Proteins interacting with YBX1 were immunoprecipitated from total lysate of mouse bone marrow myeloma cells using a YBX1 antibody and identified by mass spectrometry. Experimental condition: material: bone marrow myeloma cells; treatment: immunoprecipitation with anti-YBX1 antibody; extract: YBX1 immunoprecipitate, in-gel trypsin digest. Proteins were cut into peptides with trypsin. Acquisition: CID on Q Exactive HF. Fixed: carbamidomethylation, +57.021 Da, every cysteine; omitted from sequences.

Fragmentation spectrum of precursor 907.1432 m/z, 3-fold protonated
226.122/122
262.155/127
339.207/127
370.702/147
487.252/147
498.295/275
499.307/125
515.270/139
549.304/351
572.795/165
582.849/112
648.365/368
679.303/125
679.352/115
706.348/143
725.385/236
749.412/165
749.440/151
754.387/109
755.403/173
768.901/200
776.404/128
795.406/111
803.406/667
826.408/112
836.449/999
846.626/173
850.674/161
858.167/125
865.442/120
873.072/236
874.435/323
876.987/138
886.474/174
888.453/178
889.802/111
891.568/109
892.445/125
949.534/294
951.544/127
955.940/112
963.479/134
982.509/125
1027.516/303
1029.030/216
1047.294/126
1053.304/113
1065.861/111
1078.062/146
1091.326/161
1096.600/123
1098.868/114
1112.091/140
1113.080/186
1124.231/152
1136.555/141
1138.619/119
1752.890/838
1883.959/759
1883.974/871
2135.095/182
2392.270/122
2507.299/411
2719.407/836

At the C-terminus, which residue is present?
Arginine, written R.

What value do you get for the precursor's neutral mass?
That works out to 2718.408 Da: (m/z − 1.00728) × 3.

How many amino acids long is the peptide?
Its length is 26 residues.

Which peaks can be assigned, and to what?
262.155 (y2 +SR), 549.304 (y5 +TSV), 648.365 (y6 +V), 749.412 (y7 +T), 836.449 (y8 +S), 949.534 (y9 +L), 1096.600 (y10 +F), 679.352 (y13^2+ +SSS), 2135.095 (y20), 2392.270 (y23 +GLS), 2507.299 (y24 +D), 498.295 (b5), 725.385 (b14^2+), 768.901 (b15^2+ +S), 1883.974 (b18 +SFL), 803.406 (b16-H2O^2+), 1752.890 (b17-H2O), 1027.516 (b20-H2O^2+), 2719.407 (prec)

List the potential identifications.
* IVDGLSPLSHLTESSSFLSTVTSVSR - 0.99

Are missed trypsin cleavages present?
No, none.